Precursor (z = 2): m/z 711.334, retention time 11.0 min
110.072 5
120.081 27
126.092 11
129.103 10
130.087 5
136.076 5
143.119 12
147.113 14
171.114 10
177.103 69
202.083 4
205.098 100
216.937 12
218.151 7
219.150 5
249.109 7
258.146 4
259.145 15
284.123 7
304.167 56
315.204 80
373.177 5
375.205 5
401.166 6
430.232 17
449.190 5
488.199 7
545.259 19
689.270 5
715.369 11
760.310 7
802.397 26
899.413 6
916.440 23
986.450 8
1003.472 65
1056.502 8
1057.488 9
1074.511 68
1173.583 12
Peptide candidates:
  GFVASNSK(mal)DDPAK [firm]
Modified residues: malonylation on K8 | Formula: C60H92N16O24 | Calculated mass: 1420.6470 Da | Observed mass: 1420.653 Da | Residues whose order the peaks leave open: G1-F2, S5-K8
Peak annotations:
120.081  F immonium
129.103  y1-H2O
130.087  y1-NH3
143.119  internal-VA-CO
147.113  y1
171.114  internal-VA
177.103  a2
202.083  internal-SN
205.098  b2
218.151  y2
258.146  internal-VAS
284.123  internal-DPA
304.167  b3
315.204  y3
375.205  b4
430.232  y4
545.259  y5

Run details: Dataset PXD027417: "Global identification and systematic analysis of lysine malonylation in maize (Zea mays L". Derived from Zea mays. The sample: strain: Qingnong-11; material: young leaves; time: four-leaf stage; setting: greenhouse, 25 °C; extract: anti-malonyllysine antibody enrichment of tryptic peptides. The sample was digested using trypsin. Fragmentation was carried out by HCD, with Q Exactive Plus as the instrument.